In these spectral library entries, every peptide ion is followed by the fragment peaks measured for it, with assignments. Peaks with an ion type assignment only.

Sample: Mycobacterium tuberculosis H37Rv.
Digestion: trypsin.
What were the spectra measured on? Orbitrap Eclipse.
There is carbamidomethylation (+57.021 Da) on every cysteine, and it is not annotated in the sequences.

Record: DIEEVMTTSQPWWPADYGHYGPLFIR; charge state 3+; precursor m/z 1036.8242
120.081 179 imm(F)
136.076 196 imm(Y)
159.092 243 imm(W)
175.119 388 y1
201.123 774 a2
215.139 135 int IE-CO
229.118 392 b2
243.136 115 int IE
256.145 214 int PW-CO
259.092 336 int EE
284.139 581 int PW
358.162 477 b3
435.273 119 y3
470.218 237 int PWW
487.205 729 b4
586.273 297 b5
611.826 155 y10^2+
702.432 195 y6
753.381 716 y13^2+
846.429 325 y14^2+
865.493 292 y7
987.988 575 y16^2+
1002.547 270 y8
1043.013 173 y17-H2O^2+
1043.507 320 y17-NH3^2+
1059.572 237 y9
1222.638 406 y10
1337.674 160 y11
1505.754 999 y13
Conf.: confident

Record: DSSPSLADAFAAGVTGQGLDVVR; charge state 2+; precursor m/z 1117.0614
129.102 61 int GV-CO
157.097 57 int GV
167.082 87 int SP-H2O
175.119 215 y1
185.092 119 int SP
258.108 95 int ADA
272.088 72 b3-H2O
274.188 87 y2
280.166 138 int PSL-H2O
298.177 138 int PSL
369.214 108 int PSLA
371.193 119 int LADA
373.257 344 y3
456.175 58 b5-H2O
484.243 308 int PSLAD
488.284 78 y4
555.275 80 int PSLADA
569.261 64 b6-H2O
640.299 73 b7-H2O
658.389 162 y6
786.452 61 y7
843.470 321 y8
944.519 614 y9
1043.586 166 y10
1100.607 999 y11
1171.646 830 y12
1242.682 935 y13
1389.754 507 y14
1460.783 224 y15
1575.820 190 y16
1646.862 129 y17
Conf.: confident